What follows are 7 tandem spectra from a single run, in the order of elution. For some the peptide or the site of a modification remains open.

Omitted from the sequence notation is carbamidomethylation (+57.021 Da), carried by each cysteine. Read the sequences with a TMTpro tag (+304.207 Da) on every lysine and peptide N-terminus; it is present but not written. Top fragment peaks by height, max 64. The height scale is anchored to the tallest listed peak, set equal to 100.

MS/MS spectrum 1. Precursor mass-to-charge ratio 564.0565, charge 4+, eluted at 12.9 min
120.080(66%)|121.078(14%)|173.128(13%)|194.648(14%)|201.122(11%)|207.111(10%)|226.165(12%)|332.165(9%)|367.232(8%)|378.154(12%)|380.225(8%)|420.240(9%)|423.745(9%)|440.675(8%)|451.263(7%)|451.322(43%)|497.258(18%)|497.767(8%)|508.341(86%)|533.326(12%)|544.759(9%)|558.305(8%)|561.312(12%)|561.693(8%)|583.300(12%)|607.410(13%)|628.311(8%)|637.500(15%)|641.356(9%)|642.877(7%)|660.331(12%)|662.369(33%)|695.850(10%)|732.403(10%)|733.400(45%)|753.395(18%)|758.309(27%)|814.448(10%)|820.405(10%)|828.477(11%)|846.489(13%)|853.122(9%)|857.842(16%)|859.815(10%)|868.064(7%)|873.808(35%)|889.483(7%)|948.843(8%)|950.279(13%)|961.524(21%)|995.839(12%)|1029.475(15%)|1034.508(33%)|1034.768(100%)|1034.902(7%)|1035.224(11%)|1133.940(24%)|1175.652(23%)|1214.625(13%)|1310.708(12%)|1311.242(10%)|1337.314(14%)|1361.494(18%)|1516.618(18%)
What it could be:
- DLEALM(+15.99)FDRSFVGK via the M+1 peak [probable, 90%]
Modifications: oxidation on M6; From protein: Phosphoglucomutase-1 (PGM1, P36871); Protein positions: 444-457; Residues the ladder does not order: M6-F11
Annotated peaks:
120.080(66%) imm(F)|121.078(14%) unassigned|173.128(13%) unassigned|194.648(14%) unassigned|201.122(11%) unassigned|207.111(10%) unassigned|226.165(12%) y1++|332.165(9%) int. ALM(+15.99)|367.232(8%) unassigned|378.154(12%) unassigned|380.225(8%) unassigned|420.240(9%) b1|423.745(9%) unassigned|440.675(8%) unassigned|451.263(7%) unassigned|451.322(43%) y1|497.258(18%) unassigned|497.767(8%) unassigned|508.341(86%) y2|533.326(12%) b2|544.759(9%) unassigned|558.305(8%) unassigned|561.312(12%) unassigned|561.693(8%) unassigned|583.300(12%) unassigned|607.410(13%) y3|628.311(8%) unassigned|637.500(15%) unassigned|641.356(9%) unassigned|642.877(7%) unassigned|660.331(12%) unassigned|662.369(33%) b3|695.850(10%) unassigned|732.403(10%) unassigned|733.400(45%) b4|753.395(18%) unassigned|758.309(27%) unassigned|814.448(10%) unassigned|820.405(10%) unassigned|828.477(11%) b5-H2O|846.489(13%) b5|853.122(9%) unassigned|857.842(16%) unassigned|859.815(10%) unassigned|868.064(7%) unassigned|873.808(35%) unassigned|889.483(7%) unassigned|948.843(8%) unassigned|950.279(13%) unassigned|961.524(21%) unassigned|995.839(12%) unassigned|1029.475(15%) unassigned|1034.508(33%) unassigned|1034.768(100%) unassigned|1034.902(7%) unassigned|1035.224(11%) unassigned|1133.940(24%) unassigned|1175.652(23%) unassigned|1214.625(13%) unassigned|1310.708(12%) unassigned|1311.242(10%) unassigned|1337.314(14%) unassigned|1361.494(18%) unassigned|1516.618(18%) unassigned

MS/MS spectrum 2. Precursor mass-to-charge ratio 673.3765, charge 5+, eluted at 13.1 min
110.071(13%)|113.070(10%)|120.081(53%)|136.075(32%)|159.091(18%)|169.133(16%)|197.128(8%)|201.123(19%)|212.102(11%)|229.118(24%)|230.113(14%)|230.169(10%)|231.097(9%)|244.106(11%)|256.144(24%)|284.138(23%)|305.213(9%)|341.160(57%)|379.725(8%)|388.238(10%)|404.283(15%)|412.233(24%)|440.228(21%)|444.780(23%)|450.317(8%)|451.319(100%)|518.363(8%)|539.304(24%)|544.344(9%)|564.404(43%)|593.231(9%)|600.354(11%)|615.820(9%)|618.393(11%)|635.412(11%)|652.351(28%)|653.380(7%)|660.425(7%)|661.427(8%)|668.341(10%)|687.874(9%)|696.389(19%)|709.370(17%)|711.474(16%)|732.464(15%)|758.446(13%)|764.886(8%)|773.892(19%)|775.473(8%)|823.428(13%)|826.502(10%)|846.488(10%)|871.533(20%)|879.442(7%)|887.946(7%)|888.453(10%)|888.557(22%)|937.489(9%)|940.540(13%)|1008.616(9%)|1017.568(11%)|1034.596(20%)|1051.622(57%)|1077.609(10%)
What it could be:
- VRGRLYPWGVVEVENPEHNDFLK via the M+1 peak [probable, 90%]
Modifications: only the fixed ones; From protein: Septin-2 (SEPTIN2, Q15019); Protein positions: 253-275; Residues the ladder does not order: R2-V10, P16-E17
Annotated peaks:
110.071(13%) imm(H)|113.070(10%) unassigned|120.081(53%) imm(F)|136.075(32%) imm(Y)|159.091(18%) imm(W)|169.133(16%) unassigned|197.128(8%) unassigned|201.123(19%) int. VE-CO|212.102(11%) int. NP|229.118(24%) int. VE|230.113(14%) unassigned|230.169(10%) unassigned|231.097(9%) unassigned|244.106(11%) int. WG|256.144(24%) int. PW-CO|284.138(23%) int. PW|305.213(9%) cleaved tag|341.160(57%) int. PWG|379.725(8%) unassigned|388.238(10%) unassigned|404.283(15%) b1|412.233(24%) unassigned|440.228(21%) int. PWGV|444.780(23%) unassigned|450.317(8%) unassigned|451.319(100%) y1|518.363(8%) unassigned|539.304(24%) y6++|544.344(9%) unassigned|564.404(43%) y2|593.231(9%) int. PEHND|600.354(11%) unassigned|615.820(9%) unassigned|618.393(11%) unassigned|635.412(11%) unassigned|652.351(28%) y8++|653.380(7%) unassigned|660.425(7%) unassigned|661.427(8%) unassigned|668.341(10%) int. PWGVVE|687.874(9%) unassigned|696.389(19%) unassigned|709.370(17%) y9++|711.474(16%) y3|732.464(15%) unassigned|758.446(13%) unassigned|764.886(8%) y10-H2O++|773.892(19%) y10++|775.473(8%) unassigned|823.428(13%) y11++|826.502(10%) y4|846.488(10%) unassigned|871.533(20%) unassigned|879.442(7%) y12-NH3++|887.946(7%) y12++|888.453(10%) y12++ 13C|888.557(22%) unassigned|937.489(9%) y13++|940.540(13%) y5|1008.616(9%) unassigned|1017.568(11%) unassigned|1034.596(20%) unassigned|1051.622(57%) unassigned|1077.609(10%) y6

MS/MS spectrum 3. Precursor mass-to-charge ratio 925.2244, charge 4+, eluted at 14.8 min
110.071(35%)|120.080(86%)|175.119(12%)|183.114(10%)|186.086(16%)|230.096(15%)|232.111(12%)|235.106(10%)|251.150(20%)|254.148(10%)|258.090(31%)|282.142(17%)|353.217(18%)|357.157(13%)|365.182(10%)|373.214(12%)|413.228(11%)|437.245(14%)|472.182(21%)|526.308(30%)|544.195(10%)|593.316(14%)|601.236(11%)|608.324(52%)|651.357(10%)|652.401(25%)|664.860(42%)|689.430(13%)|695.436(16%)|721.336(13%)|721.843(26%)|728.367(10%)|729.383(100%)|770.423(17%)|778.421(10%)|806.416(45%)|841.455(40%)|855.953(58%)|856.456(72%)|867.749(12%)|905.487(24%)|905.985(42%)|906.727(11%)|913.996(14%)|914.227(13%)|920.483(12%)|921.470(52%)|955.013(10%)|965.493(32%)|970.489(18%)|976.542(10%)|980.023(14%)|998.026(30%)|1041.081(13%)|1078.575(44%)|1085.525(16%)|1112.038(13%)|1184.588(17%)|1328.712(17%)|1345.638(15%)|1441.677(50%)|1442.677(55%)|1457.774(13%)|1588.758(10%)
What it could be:
- TGMLEELHLEPGVVQGLFPCVDELSDIHTR via the M+2 peak [secure, 99%]
Modifications: only the fixed ones; From protein: Rho guanine nucleotide exchange factor 2 (ARHGEF2, Q92974); Protein positions: 263-292; Residues the ladder does not order: T1-E6, P11-G12, Q15-G16, P19-C20, S25-D26, H28-T29
Annotated peaks:
110.071(35%) imm(H)|120.080(86%) imm(F)|175.119(12%) y1|183.114(10%) unassigned|186.086(16%) int. QG|230.096(15%) int. PC-CO|232.111(12%) unassigned|235.106(10%) unassigned|251.150(20%) int. LH|254.148(10%) int. PGV|258.090(31%) int. PC|282.142(17%) unassigned|353.217(18%) int. PGVV|357.157(13%) int. PCV|365.182(10%) unassigned|373.214(12%) unassigned|413.228(11%) y3|437.245(14%) unassigned|472.182(21%) int. PCVD|526.308(30%) y4|544.195(10%) unassigned|593.316(14%) unassigned|601.236(11%) unassigned|608.324(52%) b8++|651.357(10%) unassigned|652.401(25%) unassigned|664.860(42%) b9++|689.430(13%) unassigned|695.436(16%) unassigned|721.336(13%) y12++|721.843(26%) y12++ 13C|728.367(10%) y6|729.383(100%) b10++|770.423(17%) unassigned|778.421(10%) unassigned|806.416(45%) b12++|841.455(40%) y7|855.953(58%) b13++|856.456(72%) b13++ 13C|867.749(12%) unassigned|905.487(24%) b14++|905.985(42%) b14++ 13C|906.727(11%) unassigned|913.996(14%) unassigned|914.227(13%) unassigned|920.483(12%) precursor-NH3++++|921.470(52%) unassigned|955.013(10%) unassigned|965.493(32%) b6|970.489(18%) y8|976.542(10%) unassigned|980.023(14%) unassigned|998.026(30%) b16++|1041.081(13%) unassigned|1078.575(44%) b7|1085.525(16%) y9|1112.038(13%) unassigned|1184.588(17%) y10|1328.712(17%) b9|1345.638(15%) unassigned|1441.677(50%) y12|1442.677(55%) y12 13C|1457.774(13%) b10|1588.758(10%) y13

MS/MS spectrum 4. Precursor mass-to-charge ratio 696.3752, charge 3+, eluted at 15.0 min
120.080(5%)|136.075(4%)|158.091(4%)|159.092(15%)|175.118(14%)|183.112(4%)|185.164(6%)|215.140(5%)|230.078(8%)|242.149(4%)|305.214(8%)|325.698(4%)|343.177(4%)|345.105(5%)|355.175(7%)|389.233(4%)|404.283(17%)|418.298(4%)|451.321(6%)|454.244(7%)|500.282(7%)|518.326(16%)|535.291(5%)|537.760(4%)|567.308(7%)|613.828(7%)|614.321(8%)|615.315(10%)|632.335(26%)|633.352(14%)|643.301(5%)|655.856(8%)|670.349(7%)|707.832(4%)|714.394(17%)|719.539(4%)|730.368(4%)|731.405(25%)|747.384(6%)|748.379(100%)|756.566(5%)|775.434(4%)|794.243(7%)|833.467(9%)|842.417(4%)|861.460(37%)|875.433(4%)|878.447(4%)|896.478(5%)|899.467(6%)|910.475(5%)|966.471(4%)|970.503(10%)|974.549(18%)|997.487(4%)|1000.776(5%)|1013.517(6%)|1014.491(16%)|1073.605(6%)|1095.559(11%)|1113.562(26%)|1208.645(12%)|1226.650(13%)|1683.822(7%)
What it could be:
- VNDDIIVN(-17.03)WVNETLR [favoured, 75%]
- another sequence or form [outside chance, 25%]
Annotated peaks:
120.080(5%) unassigned|136.075(4%) unassigned|158.091(4%) y1-NH3|159.092(15%) imm(W)|175.118(14%) y1|183.112(4%) unassigned|185.164(6%) unassigned|215.140(5%) int. TL|230.078(8%) int. ND|242.149(4%) unassigned|305.214(8%) cleaved tag|325.698(4%) unassigned|343.177(4%) unassigned|345.105(5%) int. NDD|355.175(7%) unassigned|389.233(4%) unassigned|404.283(17%) b1|418.298(4%) unassigned|451.321(6%) unassigned|454.244(7%) unassigned|500.282(7%) y4-H2O|518.326(16%) b2|535.291(5%) unassigned|537.760(4%) unassigned|567.308(7%) unassigned|613.828(7%) y10++|614.321(8%) y5-H2O|615.315(10%) y5-NH3|632.335(26%) y5|633.352(14%) b3|643.301(5%) unassigned|655.856(8%) unassigned|670.349(7%) unassigned|707.832(4%) unassigned|714.394(17%) unassigned|719.539(4%) unassigned|730.368(4%) b4-H2O|731.405(25%) y6|747.384(6%) unassigned|748.379(100%) b4|756.566(5%) unassigned|775.434(4%) unassigned|794.243(7%) unassigned|833.467(9%) a5|842.417(4%) y14++|861.460(37%) b5|875.433(4%) unassigned|878.447(4%) unassigned|896.478(5%) unassigned|899.467(6%) y7-H2O|910.475(5%) unassigned|966.471(4%) unassigned|970.503(10%) unassigned|974.549(18%) b6|997.487(4%) unassigned|1000.776(5%) unassigned|1013.517(6%) unassigned|1014.491(16%) y8|1073.605(6%) b7|1095.559(11%) y9-H2O|1113.562(26%) y9|1208.645(12%) y10-H2O|1226.650(13%) y10|1683.822(7%) y14

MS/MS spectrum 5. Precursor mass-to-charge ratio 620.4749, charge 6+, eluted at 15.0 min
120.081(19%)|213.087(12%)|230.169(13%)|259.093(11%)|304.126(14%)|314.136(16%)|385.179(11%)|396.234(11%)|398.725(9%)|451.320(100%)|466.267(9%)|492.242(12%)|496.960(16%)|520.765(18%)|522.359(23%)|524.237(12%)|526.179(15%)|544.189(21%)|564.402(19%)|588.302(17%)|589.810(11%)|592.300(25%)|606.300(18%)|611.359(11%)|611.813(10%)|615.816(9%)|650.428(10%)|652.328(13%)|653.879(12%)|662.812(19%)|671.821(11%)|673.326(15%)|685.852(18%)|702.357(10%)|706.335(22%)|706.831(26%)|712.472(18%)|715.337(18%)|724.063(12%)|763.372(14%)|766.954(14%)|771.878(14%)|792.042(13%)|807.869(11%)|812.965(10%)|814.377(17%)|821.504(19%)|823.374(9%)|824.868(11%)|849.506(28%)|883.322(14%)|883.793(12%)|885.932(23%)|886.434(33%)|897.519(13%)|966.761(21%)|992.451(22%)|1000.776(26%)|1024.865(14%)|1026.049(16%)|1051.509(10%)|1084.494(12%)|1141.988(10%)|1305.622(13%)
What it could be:
- YRGDQDATMSILDISMMTGFAPDTDDLK via the M+2 peak [probable, 90%]
Modifications: only the fixed ones; From protein: Complement C3 (C3, P01024); Protein positions: 1392-1419; Residues the ladder does not order: Y1-T8, L12-D13, I14-M16, M17-F20, A21-D26
Annotated peaks:
120.081(19%) imm(F)|213.087(12%) unassigned|230.169(13%) unassigned|259.093(11%) unassigned|304.126(14%) unassigned|314.136(16%) int. PDT|385.179(11%) unassigned|396.234(11%) unassigned|398.725(9%) unassigned|451.320(100%) y1|466.267(9%) unassigned|492.242(12%) unassigned|496.960(16%) unassigned|520.765(18%) unassigned|522.359(23%) unassigned|524.237(12%) unassigned|526.179(15%) unassigned|544.189(21%) int. PDTDD|564.402(19%) y2|588.302(17%) unassigned|589.810(11%) y8++|592.300(25%) unassigned|606.300(18%) b8++|611.359(11%) unassigned|611.813(10%) unassigned|615.816(9%) unassigned|650.428(10%) unassigned|652.328(13%) unassigned|653.879(12%) unassigned|662.812(19%) b9-H2O++|671.821(11%) b9++|673.326(15%) unassigned|685.852(18%) unassigned|702.357(10%) unassigned|706.335(22%) b10-H2O++|706.831(26%) b10-H2O++ 13C|712.472(18%) unassigned|715.337(18%) b10++|724.063(12%) unassigned|763.372(14%) b11-NH3++|766.954(14%) unassigned|771.878(14%) b11++|792.042(13%) unassigned|807.869(11%) unassigned|812.965(10%) unassigned|814.377(17%) unassigned|821.504(19%) unassigned|823.374(9%) unassigned|824.868(11%) unassigned|849.506(28%) unassigned|883.322(14%) unassigned|883.793(12%) unassigned|885.932(23%) b13++|886.434(33%) b13++ 13C|897.519(13%) unassigned|966.761(21%) unassigned|992.451(22%) unassigned|1000.776(26%) unassigned|1024.865(14%) unassigned|1026.049(16%) unassigned|1051.509(10%) b16++|1084.494(12%) unassigned|1141.988(10%) unassigned|1305.622(13%) unassigned

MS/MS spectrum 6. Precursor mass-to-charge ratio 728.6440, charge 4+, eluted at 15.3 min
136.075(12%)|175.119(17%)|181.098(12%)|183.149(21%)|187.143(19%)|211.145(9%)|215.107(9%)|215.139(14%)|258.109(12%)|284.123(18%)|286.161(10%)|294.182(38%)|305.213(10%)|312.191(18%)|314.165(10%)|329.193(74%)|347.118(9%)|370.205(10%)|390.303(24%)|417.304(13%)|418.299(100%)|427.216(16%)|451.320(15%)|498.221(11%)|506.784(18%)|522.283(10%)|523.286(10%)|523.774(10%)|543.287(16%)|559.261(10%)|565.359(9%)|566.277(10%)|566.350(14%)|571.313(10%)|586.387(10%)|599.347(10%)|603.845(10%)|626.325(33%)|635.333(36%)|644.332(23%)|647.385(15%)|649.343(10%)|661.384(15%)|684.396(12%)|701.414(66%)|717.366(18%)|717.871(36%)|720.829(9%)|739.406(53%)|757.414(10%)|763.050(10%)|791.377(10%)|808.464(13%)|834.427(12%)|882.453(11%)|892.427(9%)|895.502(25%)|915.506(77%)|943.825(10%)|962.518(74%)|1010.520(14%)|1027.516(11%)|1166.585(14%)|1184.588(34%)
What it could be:
- IPADVDPLTITSSLSSDGVLTVN(-17.03)GPR [uncertain, 40%]
- another sequence or form [uncertain, 60%]
Annotated peaks:
136.075(12%) unassigned|175.119(17%) y1|181.098(12%) unassigned|183.149(21%) int. PL-CO|187.143(19%) int. LT-CO|211.145(9%) int. PL|215.107(9%) unassigned|215.139(14%) int. LT|258.109(12%) unassigned|284.123(18%) int. PAD|286.161(10%) unassigned|294.182(38%) int. PLT-H2O|305.213(10%) cleaved tag|312.191(18%) int. PLT|314.165(10%) unassigned|329.193(74%) y3|347.118(9%) int. SSDG|370.205(10%) y7++|390.303(24%) a1|417.304(13%) unassigned|418.299(100%) b1|427.216(16%) int. DPLT|451.320(15%) unassigned|498.221(11%) int. PADVD|506.784(18%) unassigned|522.283(10%) unassigned|523.286(10%) unassigned|523.774(10%) unassigned|543.287(16%) unassigned|559.261(10%) unassigned|565.359(9%) unassigned|566.277(10%) unassigned|566.350(14%) unassigned|571.313(10%) unassigned|586.387(10%) b3|599.347(10%) unassigned|603.845(10%) unassigned|626.325(33%) y6|635.333(36%) unassigned|644.332(23%) unassigned|647.385(15%) unassigned|649.343(10%) y13++|661.384(15%) unassigned|684.396(12%) unassigned|701.414(66%) b4|717.366(18%) unassigned|717.871(36%) unassigned|720.829(9%) unassigned|739.406(53%) y7|757.414(10%) unassigned|763.050(10%) unassigned|791.377(10%) unassigned|808.464(13%) unassigned|834.427(12%) y17-H2O++|882.453(11%) unassigned|892.427(9%) unassigned|895.502(25%) y9|915.506(77%) b6|943.825(10%) unassigned|962.518(74%) unassigned|1010.520(14%) y10|1027.516(11%) unassigned|1166.585(14%) y12-H2O|1184.588(34%) y12

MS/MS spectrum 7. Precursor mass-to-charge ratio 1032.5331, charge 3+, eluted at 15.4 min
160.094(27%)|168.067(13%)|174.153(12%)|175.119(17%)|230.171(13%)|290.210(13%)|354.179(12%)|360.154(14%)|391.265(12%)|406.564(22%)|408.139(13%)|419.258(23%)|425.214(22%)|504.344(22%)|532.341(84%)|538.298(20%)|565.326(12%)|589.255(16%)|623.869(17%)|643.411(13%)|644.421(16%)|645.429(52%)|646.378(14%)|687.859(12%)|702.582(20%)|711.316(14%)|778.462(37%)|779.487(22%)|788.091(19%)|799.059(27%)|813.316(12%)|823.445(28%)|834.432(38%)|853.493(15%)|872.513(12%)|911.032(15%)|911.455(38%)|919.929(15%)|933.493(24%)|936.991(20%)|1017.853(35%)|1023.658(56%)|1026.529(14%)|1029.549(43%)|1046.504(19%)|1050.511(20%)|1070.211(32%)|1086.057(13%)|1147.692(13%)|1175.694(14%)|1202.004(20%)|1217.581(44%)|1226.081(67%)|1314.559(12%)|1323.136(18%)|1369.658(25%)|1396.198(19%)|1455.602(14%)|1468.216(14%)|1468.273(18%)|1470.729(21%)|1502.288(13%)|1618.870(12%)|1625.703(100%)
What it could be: unidentified

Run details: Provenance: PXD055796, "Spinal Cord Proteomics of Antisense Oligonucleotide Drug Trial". Species sampled: Homo sapiens. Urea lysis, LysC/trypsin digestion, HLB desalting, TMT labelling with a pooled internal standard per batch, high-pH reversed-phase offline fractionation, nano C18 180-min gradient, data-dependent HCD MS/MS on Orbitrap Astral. Experimental condition: run type: fraction series; material: spinal cord tissue; extract: high-pH reversed-phase peptide fraction; fraction: 87. Proteins were digested with trypsin. Spectra from Orbitrap Astral, fragmentation method HCD.